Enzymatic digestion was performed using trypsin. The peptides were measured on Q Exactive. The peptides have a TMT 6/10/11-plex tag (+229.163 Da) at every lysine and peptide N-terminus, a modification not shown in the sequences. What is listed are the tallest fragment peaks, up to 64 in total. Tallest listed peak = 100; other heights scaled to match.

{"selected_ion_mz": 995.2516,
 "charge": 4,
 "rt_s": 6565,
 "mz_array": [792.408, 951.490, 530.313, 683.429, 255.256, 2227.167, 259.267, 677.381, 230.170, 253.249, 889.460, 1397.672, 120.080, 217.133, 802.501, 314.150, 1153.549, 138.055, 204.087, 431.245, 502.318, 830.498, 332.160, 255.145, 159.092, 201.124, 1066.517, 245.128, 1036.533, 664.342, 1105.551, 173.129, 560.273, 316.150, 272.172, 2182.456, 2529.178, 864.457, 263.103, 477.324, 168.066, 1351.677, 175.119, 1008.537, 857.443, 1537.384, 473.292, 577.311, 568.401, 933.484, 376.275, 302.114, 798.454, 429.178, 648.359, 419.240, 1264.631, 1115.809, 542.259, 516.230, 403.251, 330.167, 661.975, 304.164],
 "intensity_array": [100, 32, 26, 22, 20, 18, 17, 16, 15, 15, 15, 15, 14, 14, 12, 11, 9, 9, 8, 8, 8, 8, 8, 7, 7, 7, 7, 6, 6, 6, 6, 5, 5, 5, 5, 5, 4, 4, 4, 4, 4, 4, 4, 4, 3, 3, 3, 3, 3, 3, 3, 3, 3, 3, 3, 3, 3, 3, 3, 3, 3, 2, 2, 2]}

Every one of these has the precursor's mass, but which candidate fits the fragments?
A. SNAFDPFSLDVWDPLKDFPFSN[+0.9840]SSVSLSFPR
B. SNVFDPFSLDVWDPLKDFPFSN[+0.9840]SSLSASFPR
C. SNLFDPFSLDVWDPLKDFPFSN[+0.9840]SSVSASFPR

B

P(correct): 99%
Peaks accounted for: 120.080: imm(F) | 159.092: imm(W) | 173.129: internal SL-CO | 175.119: y1 | 201.124: internal SL | 230.170: cleaved tag | 245.128: y4-NH3 2+ | 255.145: y2-NH3 | 263.103: internal FD | 272.172: y2 | 302.114: internal WD | 314.150: internal PFS-H2O | 316.150: internal SLD | 332.160: internal PFS | 403.251: a2 | 419.240: y3 | 431.245: b2 | 473.292: internal KD | 502.318: a3 | 530.313: b3 | 560.273: internal PFSLD | 568.401: internal PLK | 577.311: y5 | 664.342: y6 | 677.381: b4 | 683.429: internal DPLK | 792.408: b5 | 830.498: internal PLKDF | 864.457: y8 | 889.460: b6 | 933.484: y9-H2O | 951.490: y9 | 1008.537: a7 | 1036.533: b7 | 1066.517: y10 | 1105.551: b8-H2O | 1153.549: y11 | 1264.631: y20 2+ | 1351.677: b10 | 1397.672: y13 | 2227.167: y18